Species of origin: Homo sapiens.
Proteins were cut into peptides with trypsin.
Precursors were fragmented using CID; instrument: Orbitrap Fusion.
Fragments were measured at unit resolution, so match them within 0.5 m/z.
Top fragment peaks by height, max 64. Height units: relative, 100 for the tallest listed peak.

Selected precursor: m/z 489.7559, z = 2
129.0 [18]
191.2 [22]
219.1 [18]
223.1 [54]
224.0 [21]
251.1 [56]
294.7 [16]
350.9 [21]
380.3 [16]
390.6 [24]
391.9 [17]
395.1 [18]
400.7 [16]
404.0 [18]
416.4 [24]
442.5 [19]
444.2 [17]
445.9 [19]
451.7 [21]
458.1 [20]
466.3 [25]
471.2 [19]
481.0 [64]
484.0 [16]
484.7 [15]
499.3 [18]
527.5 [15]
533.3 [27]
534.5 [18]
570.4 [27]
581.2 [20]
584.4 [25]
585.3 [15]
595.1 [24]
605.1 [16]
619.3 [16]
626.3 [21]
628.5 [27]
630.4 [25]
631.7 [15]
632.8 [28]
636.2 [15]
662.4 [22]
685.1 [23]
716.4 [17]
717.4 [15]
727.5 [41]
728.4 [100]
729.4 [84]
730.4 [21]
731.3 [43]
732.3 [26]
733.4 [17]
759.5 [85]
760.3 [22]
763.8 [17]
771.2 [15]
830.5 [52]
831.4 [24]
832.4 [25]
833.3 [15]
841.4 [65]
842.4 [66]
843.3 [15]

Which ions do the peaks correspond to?
* 395.1 = y3
* 466.3 = y4
* 581.2 = y5
* 728.4 = y6
* 841.4 = y7
* 251.1 = b2
* 731.3 = b6
* 832.4 = b7
* 380.3 = b3-H2O
* 223.1 = a2
* 481.0 = precursor-H2O++
* 732.3 = b6 M+1
* 833.3 = b7 M+1

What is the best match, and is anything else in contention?
HLFDAFTK
Probability correct: 99%

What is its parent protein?
Eukaryotic translation initiation factor 5B (EIF5B, O60841), residues 1064 to 1071.

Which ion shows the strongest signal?
Peak m/z 728.4 -> y6: the last 6 residues (FDAFTK), charge 1+.

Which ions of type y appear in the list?
y3, y4, y5, y6 and y7.